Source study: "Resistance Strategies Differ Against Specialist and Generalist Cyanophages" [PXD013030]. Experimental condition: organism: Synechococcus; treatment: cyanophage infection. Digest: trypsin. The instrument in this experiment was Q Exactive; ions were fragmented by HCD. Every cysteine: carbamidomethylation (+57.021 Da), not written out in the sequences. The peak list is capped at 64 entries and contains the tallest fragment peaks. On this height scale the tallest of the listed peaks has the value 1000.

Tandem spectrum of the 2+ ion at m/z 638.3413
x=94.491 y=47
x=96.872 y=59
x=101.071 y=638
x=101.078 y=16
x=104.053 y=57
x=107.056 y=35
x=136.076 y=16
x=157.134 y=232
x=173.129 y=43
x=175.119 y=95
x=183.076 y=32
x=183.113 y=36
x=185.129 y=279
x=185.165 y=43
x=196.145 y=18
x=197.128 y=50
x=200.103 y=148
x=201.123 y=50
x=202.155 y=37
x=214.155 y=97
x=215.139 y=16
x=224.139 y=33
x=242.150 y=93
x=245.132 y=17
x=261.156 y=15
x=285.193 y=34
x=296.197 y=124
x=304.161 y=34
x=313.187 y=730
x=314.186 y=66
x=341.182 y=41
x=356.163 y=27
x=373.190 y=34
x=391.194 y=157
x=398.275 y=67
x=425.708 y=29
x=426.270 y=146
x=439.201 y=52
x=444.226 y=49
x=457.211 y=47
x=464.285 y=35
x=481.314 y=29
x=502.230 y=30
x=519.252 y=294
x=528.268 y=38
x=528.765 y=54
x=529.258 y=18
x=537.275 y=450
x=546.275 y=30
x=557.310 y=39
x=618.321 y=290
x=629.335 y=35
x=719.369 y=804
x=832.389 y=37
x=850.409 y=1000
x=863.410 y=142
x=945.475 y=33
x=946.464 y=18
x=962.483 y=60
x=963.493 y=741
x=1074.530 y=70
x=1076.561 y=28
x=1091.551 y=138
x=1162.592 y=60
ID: LAQLMTVQSER
Assignment confidence: confident, 99%
Molecular formula: C53H94N16O18S | Monoisotopic mass: 1274.6653 Da | Share of listed intensity explained: 85% | Cleavages seen: 10 of 10 | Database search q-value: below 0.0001 | Neutral mass: 1274.668 Da
Peak assignments: {"101.071": "Q immonium", "104.053": "M immonium", "157.134": "a2", "173.129": "internal TV-CO", "175.119": "y1", "183.113": "internal TV-H2O", "185.129": "b2", "200.103": "internal AQ", "201.123": "internal TV", "214.155": "internal QL-CO", "242.150": "internal QL", "245.132": "internal LM", "285.193": "a3", "304.161": "y2", "313.187": "b3", "373.190": "internal QLM", "391.194": "y3", "398.275": "a4", "425.708": "y7^2", "426.270": "b4", "444.226": "internal AQLM", "502.230": "y4-NH3", "519.252": "y4", "537.275": "y9-H2O^2", "546.275": "y9^2", "557.310": "b5", "618.321": "y5", "629.335": "prec-H2O^2", "719.369": "y6", "850.409": "y7", "945.475": "y8-H2O", "946.464": "y8-NH3", "963.493": "y8", "1074.530": "y9-NH3", "1091.551": "y9", "1162.592": "y10"}